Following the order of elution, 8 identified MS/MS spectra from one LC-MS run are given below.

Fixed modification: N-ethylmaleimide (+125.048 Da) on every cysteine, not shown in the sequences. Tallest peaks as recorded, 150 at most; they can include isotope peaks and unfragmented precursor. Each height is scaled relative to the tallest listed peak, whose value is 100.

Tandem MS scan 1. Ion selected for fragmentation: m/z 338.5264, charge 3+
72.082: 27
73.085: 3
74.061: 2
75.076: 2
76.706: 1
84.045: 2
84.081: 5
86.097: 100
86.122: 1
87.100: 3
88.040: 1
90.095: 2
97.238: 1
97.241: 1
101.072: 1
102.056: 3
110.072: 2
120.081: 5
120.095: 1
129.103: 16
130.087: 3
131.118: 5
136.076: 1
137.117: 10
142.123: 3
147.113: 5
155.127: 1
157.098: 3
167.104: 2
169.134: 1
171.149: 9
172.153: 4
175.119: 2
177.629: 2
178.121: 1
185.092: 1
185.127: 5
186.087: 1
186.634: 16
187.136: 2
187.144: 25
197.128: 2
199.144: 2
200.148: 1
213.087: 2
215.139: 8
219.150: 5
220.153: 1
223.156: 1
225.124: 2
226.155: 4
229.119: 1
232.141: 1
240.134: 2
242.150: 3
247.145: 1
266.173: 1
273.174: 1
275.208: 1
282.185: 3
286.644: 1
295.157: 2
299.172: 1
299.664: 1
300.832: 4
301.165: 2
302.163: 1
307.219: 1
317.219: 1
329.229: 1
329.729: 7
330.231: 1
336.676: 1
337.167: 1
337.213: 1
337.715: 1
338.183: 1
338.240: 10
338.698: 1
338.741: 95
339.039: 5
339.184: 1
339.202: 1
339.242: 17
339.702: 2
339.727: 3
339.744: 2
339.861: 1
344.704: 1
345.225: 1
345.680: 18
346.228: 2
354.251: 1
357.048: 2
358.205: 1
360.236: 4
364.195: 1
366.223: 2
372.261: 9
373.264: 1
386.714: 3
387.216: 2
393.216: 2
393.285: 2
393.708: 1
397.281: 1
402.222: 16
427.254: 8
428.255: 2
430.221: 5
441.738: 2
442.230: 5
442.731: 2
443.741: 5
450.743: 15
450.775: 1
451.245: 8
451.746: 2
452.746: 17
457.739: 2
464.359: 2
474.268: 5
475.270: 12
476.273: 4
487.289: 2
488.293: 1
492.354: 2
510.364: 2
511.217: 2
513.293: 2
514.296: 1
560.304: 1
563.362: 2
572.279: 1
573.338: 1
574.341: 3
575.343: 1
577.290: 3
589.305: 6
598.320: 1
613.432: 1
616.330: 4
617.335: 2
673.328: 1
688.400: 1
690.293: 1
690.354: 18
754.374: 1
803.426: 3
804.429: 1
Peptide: LQGVEDPKK
Conf.: 0.99
Alternative assignments: none
Calculated mass: 1012.5553 Da
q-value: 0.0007
From protein: Dynein light intermediate chain (Dlic, Q9VZ20)
Neutral mass: 1012.557 Da
Matched peaks:
imm. V	72.08
imm. V M+1	73.09
y1++	74.06
imm. E-H2O	84.05
imm. K-NH3	84.08
imm. L/I	86.10
imm. L/I M+1	87.10
imm. D	88.04
imm. Q	101.07
imm. E	102.06
y1-H2O+	129.10
y1-NH3+	130.09
y1+	147.11
y3-NH3++	178.12
y3++	186.63
y3++ M+1	187.14
b2-NH3+	225.12
b2+	242.15
y2+	275.21
b3+	299.17
y5-H2O++	299.66
y8+++	300.83
y8+++ M+1	301.17
y3-H2O+	354.25
y6++	358.21
y3+	372.26
y3+ M+1	373.26
y7++	386.71
y7++ M+1	387.22
y8-H2O++	441.74
y8-NH3++	442.23
y8-NH3++ M+1	442.73
y8++	450.74
y8++ M+1	451.25
y8++ M+2	451.75
y4+	487.29
y4+ M+1	488.29
y5-H2O+	598.32
y5+	616.33
y5+ M+1	617.34

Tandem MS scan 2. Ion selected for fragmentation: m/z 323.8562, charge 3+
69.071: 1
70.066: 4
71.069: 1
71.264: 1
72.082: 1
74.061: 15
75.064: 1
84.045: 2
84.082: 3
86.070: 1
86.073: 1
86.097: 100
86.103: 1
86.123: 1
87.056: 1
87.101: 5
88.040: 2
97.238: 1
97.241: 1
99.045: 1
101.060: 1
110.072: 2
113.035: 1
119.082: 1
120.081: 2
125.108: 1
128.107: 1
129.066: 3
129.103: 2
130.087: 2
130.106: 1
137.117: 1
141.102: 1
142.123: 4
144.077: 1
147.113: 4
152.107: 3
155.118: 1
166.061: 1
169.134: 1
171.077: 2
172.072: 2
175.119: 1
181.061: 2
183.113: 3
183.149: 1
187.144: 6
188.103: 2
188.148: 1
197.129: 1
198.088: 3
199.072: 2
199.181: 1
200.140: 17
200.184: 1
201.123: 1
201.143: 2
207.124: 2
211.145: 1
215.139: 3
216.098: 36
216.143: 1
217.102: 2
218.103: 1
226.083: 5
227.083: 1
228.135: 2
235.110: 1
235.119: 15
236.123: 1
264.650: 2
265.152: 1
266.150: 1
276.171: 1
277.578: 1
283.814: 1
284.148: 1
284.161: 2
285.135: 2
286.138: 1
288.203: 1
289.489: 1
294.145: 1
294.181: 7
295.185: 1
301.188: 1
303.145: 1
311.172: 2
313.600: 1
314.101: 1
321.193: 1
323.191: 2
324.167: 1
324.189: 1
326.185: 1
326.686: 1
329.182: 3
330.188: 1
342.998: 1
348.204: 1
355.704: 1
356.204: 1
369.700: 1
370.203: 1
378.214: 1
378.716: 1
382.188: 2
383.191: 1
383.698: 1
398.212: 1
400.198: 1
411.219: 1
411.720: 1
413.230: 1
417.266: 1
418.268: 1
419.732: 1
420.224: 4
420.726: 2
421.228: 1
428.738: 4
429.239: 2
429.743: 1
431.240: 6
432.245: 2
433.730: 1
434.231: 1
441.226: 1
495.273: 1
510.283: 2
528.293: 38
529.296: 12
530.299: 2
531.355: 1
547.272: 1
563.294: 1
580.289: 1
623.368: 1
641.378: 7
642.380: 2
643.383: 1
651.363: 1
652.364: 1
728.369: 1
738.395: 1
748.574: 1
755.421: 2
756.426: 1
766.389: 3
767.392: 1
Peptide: LTNIPHFK
Conf.: 0.99
Alternative assignments: none
Calculated mass: 968.5444 Da
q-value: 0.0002
From protein: Zinc finger protein ZPR1 (Zpr1, Q9W379)
Neutral mass: 968.547 Da
Matched peaks:
imm. P	70.07
imm. P M+1	71.07
y1++	74.06
imm. K-NH3	84.08
imm. L/I	86.10
imm. N	87.06
imm. H	110.07
imm. F	120.08
y1-H2O+	129.10
y1-NH3+	130.09
y1-H2O+ M+1	130.11
y1+	147.11
internal IP-CO	183.15
a2+	187.14
internal TN-CO	188.10
a2+ M+1	188.15
b2-H2O+	197.13
internal TN-H2O	198.09
internal NI-CO	200.14
internal NI-CO M+1	201.14
internal PH-CO	207.12
internal IP	211.15
b2+	215.14
internal TN	216.10
b2+ M+1	216.14
internal TN M+1	217.10
internal TN M+2	218.10
internal NI	228.14
internal PH	235.12
internal PH M+1	236.12
y4++	264.65
y4++ M+1	265.15
y2-H2O+	276.17
internal HF	285.14
internal HF M+1	286.14
y2+	294.18
y2+ M+1	295.19
a3+	301.19
b3-H2O+	311.17
y5++	321.19
b3+	329.18
b3+ M+1	330.19
internal IPH	348.20
y6-NH3++	369.70
y6++	378.21
y6++ M+1	378.72
internal PHF	382.19
internal PHF M+1	383.19
y3-H2O+	413.23
y7-H2O++	419.73
y7-NH3++	420.22
y7-NH3++ M+1	420.73
y7-NH3++ M+2	421.23
y7++	428.74
y7++ M+1	429.24
y7++ M+2	429.74
y3+	431.24
y3+ M+1	432.25
internal IPHF	495.27
y4-H2O+	510.28
y4+	528.29
y4+ M+1	529.30
y4+ M+2	530.30
y5+	641.38
y5+ M+1	642.38
y5+ M+2	643.38
y6-NH3+	738.40
y6+	755.42
y6+ M+1	756.43

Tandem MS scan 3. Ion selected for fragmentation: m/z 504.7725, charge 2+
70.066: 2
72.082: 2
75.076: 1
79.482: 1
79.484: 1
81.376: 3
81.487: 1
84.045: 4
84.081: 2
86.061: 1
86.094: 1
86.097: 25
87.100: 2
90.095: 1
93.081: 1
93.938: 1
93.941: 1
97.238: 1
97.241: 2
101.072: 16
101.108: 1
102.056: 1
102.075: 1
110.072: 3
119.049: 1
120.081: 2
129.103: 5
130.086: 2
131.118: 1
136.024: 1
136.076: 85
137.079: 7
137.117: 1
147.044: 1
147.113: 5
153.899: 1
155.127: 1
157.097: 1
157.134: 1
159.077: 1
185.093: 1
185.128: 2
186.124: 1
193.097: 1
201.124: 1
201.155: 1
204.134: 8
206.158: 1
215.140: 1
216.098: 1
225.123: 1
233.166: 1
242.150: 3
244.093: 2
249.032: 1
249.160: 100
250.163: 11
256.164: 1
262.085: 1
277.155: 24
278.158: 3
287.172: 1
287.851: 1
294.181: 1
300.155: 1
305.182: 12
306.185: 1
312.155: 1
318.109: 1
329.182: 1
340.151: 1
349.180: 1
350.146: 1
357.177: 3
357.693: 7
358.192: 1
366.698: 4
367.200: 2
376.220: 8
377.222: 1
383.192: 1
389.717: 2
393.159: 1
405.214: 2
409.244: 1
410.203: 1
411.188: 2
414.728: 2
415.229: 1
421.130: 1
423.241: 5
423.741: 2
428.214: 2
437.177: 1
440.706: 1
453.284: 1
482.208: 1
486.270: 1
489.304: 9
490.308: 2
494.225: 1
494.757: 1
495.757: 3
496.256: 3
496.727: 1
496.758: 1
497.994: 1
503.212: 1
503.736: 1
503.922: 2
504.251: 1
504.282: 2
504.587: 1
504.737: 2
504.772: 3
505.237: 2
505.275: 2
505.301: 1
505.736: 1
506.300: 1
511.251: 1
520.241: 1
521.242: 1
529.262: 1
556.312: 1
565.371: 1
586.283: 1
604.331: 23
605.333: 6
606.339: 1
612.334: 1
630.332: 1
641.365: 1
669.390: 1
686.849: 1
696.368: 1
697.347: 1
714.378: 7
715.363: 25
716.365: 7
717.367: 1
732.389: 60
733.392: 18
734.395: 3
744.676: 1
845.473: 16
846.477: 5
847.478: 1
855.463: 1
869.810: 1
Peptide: YLQDLATGK
Conf.: 0.99
Alternative assignments: none
Calculated mass: 1007.5288 Da
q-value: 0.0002
From protein: Complex I assembly factor Egm, mitochondrial (Egm, Q5U117)
Neutral mass: 1007.530 Da
Matched peaks:
imm. Q-NH3	84.05
imm. K-NH3	84.08
imm. L/I	86.10
imm. L/I M+1	87.10
imm. Q	101.07
imm. K	101.11
imm. Q M+1	102.08
y1-H2O+	129.10
y1-NH3+	130.09
imm. Y	136.08
imm. Y M+1	137.08
y1+	147.11
internal LA-CO	157.13
internal TG	159.08
internal LA	185.13
y2-H2O+	186.12
y2+	204.13
internal QD-CO	216.10
internal LQ	242.15
internal QD	244.09
a2+	249.16
a2+ M+1	250.16
b2+	277.16
b2+ M+1	278.16
y3-H2O+	287.17
internal DLA	300.16
y3+	305.18
y3+ M+1	306.19
internal LQD	357.18
y7-H2O++	357.69
y7-H2O++ M+1	358.19
y7++	366.70
y7++ M+1	367.20
y4+	376.22
y4+ M+1	377.22
b3+	405.21
y8-NH3++	414.73
y8-NH3++ M+1	415.23
y8++	423.24
y8++ M+1	423.74
internal QDLA	428.21
y5+	489.30
y5+ M+1	490.31
precursor-NH3++	496.26
precursor-NH3++ M+1	496.76
precursor++	504.77
precursor++ M+1	505.28
b4+	520.24
b4+ M+1	521.24
y6+	604.33
y6+ M+1	605.33
y6+ M+2	606.34
y7-H2O+	714.38
y7-NH3+	715.36
y7-NH3+ M+1	716.37
y7-NH3+ M+2	717.37
y7+	732.39
y7+ M+1	733.39
y7+ M+2	734.40
y8+	845.47
y8+ M+1	846.48
y8+ M+2	847.48

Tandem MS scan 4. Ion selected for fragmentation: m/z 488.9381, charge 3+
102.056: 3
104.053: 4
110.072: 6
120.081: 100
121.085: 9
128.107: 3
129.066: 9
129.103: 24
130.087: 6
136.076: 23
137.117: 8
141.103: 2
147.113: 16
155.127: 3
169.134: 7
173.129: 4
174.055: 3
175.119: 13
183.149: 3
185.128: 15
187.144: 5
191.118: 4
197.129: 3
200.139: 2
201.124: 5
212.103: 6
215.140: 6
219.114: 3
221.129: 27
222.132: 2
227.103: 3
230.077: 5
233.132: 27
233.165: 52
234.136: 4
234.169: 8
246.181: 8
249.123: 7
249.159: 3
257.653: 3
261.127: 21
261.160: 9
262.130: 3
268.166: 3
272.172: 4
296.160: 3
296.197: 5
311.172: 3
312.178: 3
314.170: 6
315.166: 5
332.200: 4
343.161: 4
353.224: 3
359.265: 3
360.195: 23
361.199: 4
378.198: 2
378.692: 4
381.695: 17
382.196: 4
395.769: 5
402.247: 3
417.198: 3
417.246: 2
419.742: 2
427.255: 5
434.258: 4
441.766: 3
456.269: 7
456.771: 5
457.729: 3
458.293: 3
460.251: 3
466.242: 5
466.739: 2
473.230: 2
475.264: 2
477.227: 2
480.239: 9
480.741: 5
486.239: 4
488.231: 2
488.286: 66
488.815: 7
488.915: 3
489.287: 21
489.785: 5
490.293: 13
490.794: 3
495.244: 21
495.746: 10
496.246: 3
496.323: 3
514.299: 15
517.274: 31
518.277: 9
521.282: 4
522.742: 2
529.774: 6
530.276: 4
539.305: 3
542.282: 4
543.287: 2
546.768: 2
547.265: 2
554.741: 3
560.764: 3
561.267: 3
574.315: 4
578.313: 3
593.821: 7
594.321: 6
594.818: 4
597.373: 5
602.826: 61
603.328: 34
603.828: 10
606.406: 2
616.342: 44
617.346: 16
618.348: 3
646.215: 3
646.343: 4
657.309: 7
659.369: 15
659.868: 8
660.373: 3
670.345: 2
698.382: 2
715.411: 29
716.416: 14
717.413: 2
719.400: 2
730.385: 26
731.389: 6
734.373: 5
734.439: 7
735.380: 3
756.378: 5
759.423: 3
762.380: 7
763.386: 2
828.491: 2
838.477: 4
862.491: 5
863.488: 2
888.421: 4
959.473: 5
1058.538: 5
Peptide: FLGGDIQHTHLVK
Conf.: 0.99
Alternative assignments: none
Calculated mass: 1463.7885 Da
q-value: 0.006
From protein: Beag (beag, Q9VHH8)
Neutral mass: 1463.792 Da
Matched peaks:
imm. H	110.07
imm. F	120.08
imm. F M+1	121.09
y1-H2O+	129.10
y1-NH3+	130.09
y1+	147.11
internal GGD	230.08
a2+	233.17
a2+ M+1	234.17
y2+	246.18
b2+	261.16
internal LGGD	343.16
y3+	359.27
y4+	496.32
y10++	574.32
y11-H2O++	593.82
y11-H2O++ M+1	594.32
y11-H2O++ M+2	594.82
y5+	597.37
y11++	602.83
y11++ M+1	603.33
y11++ M+2	603.83
y12++	659.37
y12++ M+1	659.87
y12++ M+2	660.37
y6+	734.44
y7+	862.49
y7+ M+1	863.49

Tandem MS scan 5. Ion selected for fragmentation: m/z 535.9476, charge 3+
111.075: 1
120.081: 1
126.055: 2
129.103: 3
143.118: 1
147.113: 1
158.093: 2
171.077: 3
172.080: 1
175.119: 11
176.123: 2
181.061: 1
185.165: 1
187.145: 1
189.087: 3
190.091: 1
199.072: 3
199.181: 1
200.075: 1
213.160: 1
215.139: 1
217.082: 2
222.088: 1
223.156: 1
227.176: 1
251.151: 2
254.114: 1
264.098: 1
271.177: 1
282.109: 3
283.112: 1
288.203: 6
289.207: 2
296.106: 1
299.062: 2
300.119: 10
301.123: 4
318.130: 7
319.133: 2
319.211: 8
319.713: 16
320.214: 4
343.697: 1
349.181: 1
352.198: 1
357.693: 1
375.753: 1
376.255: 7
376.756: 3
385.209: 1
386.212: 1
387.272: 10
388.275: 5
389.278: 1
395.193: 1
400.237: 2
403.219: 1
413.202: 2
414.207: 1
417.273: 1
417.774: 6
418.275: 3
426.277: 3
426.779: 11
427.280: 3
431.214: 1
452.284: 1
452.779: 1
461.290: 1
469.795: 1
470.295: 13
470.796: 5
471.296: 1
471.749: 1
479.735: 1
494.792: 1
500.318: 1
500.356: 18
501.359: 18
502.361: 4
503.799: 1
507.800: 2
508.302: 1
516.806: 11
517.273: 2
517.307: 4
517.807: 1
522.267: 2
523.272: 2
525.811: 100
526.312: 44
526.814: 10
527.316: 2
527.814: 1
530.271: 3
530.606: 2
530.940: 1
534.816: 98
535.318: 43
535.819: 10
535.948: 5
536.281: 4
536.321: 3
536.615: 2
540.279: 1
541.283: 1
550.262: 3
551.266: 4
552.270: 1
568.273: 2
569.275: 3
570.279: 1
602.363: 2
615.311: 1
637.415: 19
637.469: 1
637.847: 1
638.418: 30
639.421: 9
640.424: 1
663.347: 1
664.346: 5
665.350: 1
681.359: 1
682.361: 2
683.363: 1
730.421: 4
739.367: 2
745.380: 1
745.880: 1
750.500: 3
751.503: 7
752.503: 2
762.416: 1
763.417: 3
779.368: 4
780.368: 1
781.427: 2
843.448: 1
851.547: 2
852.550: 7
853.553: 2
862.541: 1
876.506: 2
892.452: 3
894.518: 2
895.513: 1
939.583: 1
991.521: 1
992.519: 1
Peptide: KEDNKVIDFNLDR
Conf.: 0.85
Alternative assignments: none
Calculated mass: 1604.8158 Da
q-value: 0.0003
From protein: Protein disulfide-isomerase (Pdi, P54399)
Neutral mass: 1604.821 Da
Matched peaks:
imm. F	120.08
y1-NH3+	158.09
y1+	175.12
y1+ M+1	176.12
b6-NH3++	349.18
b6++	357.69
b8++	471.75
y4+	517.27
precursor-NH3+++	530.27
precursor-NH3+++ M+1	530.61
precursor-NH3+++ M+2	530.94
precursor+++	535.95
precursor+++ M+1	536.28
precursor+++ M+2	536.62
b5+	615.31
y5+	664.35
y5+ M+1	665.35
y12++	739.37
y6+	779.37
y6+ M+1	780.37
y7+	892.45
y8+	991.52
y8+ M+1	992.52

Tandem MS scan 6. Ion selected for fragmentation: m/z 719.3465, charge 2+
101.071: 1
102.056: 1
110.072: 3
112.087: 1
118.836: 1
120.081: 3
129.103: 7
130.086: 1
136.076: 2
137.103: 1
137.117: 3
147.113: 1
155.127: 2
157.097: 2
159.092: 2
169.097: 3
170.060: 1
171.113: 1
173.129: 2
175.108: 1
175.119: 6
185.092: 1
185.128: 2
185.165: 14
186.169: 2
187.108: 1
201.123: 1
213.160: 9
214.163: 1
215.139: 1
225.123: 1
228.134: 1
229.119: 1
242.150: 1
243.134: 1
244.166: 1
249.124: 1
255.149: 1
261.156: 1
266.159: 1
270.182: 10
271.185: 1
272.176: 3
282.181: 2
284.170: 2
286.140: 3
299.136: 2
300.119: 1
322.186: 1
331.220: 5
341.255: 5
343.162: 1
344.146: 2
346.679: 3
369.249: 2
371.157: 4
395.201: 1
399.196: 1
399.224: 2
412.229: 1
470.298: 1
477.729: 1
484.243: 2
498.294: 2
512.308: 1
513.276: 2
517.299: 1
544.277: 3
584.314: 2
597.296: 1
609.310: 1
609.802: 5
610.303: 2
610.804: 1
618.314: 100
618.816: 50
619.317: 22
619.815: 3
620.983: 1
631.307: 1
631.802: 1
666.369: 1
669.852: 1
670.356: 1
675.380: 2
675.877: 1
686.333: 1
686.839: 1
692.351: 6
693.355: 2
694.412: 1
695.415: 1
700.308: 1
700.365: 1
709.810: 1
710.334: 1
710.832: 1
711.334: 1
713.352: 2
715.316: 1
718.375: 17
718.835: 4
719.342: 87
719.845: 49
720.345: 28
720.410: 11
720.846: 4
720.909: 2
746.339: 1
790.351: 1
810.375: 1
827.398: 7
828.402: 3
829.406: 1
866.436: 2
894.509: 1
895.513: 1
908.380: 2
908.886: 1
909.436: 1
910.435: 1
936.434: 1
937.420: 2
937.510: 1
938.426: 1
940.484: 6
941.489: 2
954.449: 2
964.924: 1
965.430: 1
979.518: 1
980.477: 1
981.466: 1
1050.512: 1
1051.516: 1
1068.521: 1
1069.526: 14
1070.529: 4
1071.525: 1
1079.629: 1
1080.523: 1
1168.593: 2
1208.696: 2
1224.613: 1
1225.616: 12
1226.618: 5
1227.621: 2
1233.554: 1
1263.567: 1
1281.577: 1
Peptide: SDPAIFDMTERR
Conf.: 0.99
Alternative assignments: none
Calculated mass: 1436.6718 Da
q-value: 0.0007
From protein: procollagen-proline 4-dioxygenase (PH4alphaEFB, Q9VA69)
Neutral mass: 1436.678 Da
Matched peaks:
imm. E	102.06
imm. R-NH3	112.09
imm. F	120.08
internal PA	169.10
y1+	175.12
internal AI	185.13
internal PAI	282.18
b3+	300.12
y2+	331.22
a4+	343.16
b4+	371.16
y7++	477.73
b5+	484.24
internal PAIFD	544.28
y10-H2O++	609.31
y10-NH3++	609.80
y10-NH3++ M+1	610.30
y10-NH3++ M+2	610.80
y10++	618.31
y10++ M+1	618.82
y10++ M+2	619.32
y10++ M+3	619.82
b6+	631.31
y5+	692.35
y5+ M+1	693.36
precursor-H2O++	710.33
precursor-NH3++	710.83
precursor-NH3++ M+1	711.33
precursor++	719.34
precursor++ M+1	719.85
precursor++ M+2	720.35
precursor++ M+3	720.85
b7+	746.34
y6-NH3+	790.35
y7-H2O+	936.43
y7-NH3+	937.42
y7-NH3+ M+1	938.43
y7+	954.45
y8-NH3+	1050.51
b11+	1263.57

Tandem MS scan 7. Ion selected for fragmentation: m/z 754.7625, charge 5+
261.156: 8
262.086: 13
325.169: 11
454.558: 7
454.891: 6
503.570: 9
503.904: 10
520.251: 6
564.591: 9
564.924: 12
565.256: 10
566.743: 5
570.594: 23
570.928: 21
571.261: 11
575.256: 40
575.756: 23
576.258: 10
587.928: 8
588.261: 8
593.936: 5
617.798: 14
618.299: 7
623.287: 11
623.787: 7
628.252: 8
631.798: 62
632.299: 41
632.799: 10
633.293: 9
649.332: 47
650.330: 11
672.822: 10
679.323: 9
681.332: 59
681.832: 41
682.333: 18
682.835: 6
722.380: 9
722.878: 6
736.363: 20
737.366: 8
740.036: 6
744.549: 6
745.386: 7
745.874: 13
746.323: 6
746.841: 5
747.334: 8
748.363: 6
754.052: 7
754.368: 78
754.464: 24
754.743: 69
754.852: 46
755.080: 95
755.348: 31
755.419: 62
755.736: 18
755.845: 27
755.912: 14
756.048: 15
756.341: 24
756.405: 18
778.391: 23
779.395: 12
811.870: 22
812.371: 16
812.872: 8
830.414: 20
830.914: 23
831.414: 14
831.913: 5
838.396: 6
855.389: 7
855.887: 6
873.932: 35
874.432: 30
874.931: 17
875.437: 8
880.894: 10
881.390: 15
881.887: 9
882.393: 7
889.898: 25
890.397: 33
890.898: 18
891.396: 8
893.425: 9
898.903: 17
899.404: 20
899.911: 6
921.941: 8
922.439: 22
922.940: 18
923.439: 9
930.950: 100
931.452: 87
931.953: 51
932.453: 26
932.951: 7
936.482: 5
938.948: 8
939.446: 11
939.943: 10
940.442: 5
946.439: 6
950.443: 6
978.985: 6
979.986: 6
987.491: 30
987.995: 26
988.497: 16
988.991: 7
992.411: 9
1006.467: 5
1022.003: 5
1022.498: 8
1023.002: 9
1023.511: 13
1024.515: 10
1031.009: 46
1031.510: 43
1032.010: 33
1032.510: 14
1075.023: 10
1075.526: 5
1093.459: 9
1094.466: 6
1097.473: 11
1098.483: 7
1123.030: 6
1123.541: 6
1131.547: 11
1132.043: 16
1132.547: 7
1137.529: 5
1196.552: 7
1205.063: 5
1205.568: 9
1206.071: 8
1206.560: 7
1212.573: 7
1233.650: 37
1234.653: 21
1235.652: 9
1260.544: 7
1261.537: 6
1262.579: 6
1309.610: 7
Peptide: KEPSHNNNNNIVM[Oxidation]NSSINSGMTHPISSLSPYQNK
Conf.: 0.99
Alternative assignments: none
Calculated mass: 3768.7584 Da
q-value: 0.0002
From protein: Replication protein A 70 kDa DNA-binding subunit (RPA1, Q24492)
Neutral mass: 3768.776 Da
Matched peaks:
y2+	261.16
internal M[Oxidation]N	262.09
y5++	325.17
b12+++	454.56
b12+++ M+1	454.89
b13+++	503.57
b13+++ M+1	503.90
b10-NH3++	566.74
b15+++	570.59
b15+++ M+1	570.93
b15+++ M+2	571.26
b10++	575.26
b10++ M+1	575.76
b10++ M+2	576.26
b11-NH3++	623.29
b11-NH3++ M+1	623.79
b11++	631.80
b11++ M+1	632.30
b11++ M+2	632.80
y5+	649.33
y5+ M+1	650.33
b12-NH3++	672.82
b12++	681.33
b12++ M+1	681.83
b12++ M+2	682.33
b12++ M+3	682.84
y6+	736.36
y6+ M+1	737.37
b14++	811.87
b14++ M+1	812.37
b14++ M+2	812.87
y15++	830.41
y15++ M+1	830.91
y15++ M+2	831.41
y15++ M+3	831.91
b15++	855.39
b15++ M+1	855.89
y16++	873.93
y16++ M+1	874.43
y16++ M+2	874.93
y16++ M+3	875.44
b16-H2O++	889.90
b16-NH3++	890.40
b16-NH3++ M+1	890.90
b16-NH3++ M+2	891.40
b16++	898.90
b16++ M+1	899.40
b16++ M+2	899.91
y17-H2O++	921.94
y17-NH3++	922.44
y17-NH3++ M+1	922.94
y17-NH3++ M+2	923.44
y17++	930.95
y17++ M+1	931.45
y17++ M+2	931.95
y17++ M+3	932.45
y8+	936.48
b17-H2O++	946.44
y18-NH3++	978.99
y18++	987.49
y18++ M+1	988.00
y18++ M+2	988.50
y18++ M+3	988.99
y19-H2O++	1022.00
y19-NH3++	1022.50
y19-NH3++ M+1	1023.00
y19-NH3++ M+2	1023.51
y19++	1031.01
y19++ M+1	1031.51
y19++ M+2	1032.01
y19++ M+3	1032.51
y21-NH3++	1123.03
y21-NH3++ M+1	1123.54
y21++	1131.55
y21++ M+1	1132.04
y21++ M+2	1132.55
y22-NH3++	1196.55
y22++	1205.06
y22++ M+1	1205.57
y22++ M+2	1206.07
y11+	1233.65
y11+ M+1	1234.65
y11+ M+2	1235.65
b23-NH3++	1260.54
b11+	1262.58

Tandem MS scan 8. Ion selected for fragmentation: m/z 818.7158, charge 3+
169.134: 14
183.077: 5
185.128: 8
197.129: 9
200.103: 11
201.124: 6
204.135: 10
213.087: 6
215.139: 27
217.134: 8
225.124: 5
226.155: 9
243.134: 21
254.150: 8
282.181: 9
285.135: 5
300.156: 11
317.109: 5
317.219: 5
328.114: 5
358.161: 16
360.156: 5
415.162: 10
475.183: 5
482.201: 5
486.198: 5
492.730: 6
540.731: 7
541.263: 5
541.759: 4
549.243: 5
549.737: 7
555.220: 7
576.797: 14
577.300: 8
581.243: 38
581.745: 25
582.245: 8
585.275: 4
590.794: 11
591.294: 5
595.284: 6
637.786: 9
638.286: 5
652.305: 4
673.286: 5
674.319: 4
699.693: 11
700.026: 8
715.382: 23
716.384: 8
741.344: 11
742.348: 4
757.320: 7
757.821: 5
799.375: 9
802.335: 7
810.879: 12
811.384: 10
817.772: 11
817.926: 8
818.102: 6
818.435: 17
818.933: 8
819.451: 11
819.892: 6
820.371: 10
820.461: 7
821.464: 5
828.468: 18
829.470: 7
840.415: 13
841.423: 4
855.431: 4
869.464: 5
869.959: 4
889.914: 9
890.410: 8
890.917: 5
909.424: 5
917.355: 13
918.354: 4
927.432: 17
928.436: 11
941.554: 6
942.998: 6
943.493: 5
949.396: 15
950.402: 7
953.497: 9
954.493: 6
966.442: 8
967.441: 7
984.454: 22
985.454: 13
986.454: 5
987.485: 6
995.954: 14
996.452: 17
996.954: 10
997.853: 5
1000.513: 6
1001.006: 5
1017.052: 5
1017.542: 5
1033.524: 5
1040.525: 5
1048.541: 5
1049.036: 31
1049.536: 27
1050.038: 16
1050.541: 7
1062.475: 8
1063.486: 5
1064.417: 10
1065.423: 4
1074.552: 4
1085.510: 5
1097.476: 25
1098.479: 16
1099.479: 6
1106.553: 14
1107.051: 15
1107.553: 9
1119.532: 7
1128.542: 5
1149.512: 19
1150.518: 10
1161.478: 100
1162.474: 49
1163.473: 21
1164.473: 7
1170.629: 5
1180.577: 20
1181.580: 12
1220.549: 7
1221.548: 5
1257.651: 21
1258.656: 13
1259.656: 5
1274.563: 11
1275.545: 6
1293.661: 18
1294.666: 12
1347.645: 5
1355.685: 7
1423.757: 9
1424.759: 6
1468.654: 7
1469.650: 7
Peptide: ESHQLGFQGPVLPFDEYDM[Oxidation]TK
Conf.: 0.99
Alternative assignments: none
Calculated mass: 2453.1209 Da
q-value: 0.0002
Neutral mass: 2453.126 Da
Matched peaks:
internal GPV	254.15
internal PFD	360.16
b4+	482.20
b9++	492.73
b10++	541.26
y9-CH4SO++	549.24
y9++	581.24
y9++ M+1	581.75
y9++ M+2	582.25
b11++	590.79
b11++ M+1	591.29
b5+	595.28
y10++	637.79
y10++ M+1	638.29
b6+	652.31
y5+	673.29
b7+	799.38
y6+	802.34
b8-H2O+	909.42
y7+	917.36
y7+ M+1	918.35
b8+	927.43
b8+ M+1	928.44
b9-H2O+	966.44
b9-H2O+ M+1	967.44
b9+	984.45
b9+ M+1	985.45
b9+ M+2	986.45
y8+	1064.42
y8+ M+1	1065.42
y9-CH4SO+	1097.48
y9-CH4SO+ M+1	1098.48
y9-CH4SO+ M+2	1099.48
y19++	1119.53
y9+	1161.48
y9+ M+1	1162.47
y9+ M+2	1163.47
y9+ M+3	1164.47
b11+	1180.58
b11+ M+1	1181.58
y10+	1274.56
b12+	1293.66
b12+ M+1	1294.67

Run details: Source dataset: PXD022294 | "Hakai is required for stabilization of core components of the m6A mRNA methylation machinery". This one is from Drosophila melanogaster. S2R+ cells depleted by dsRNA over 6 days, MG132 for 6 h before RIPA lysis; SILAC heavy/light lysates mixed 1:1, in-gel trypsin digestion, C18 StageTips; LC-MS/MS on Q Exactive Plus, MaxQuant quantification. Proteins were cut into peptides with trypsin. MS2 spectra: HCD, acquired on Q Exactive Plus.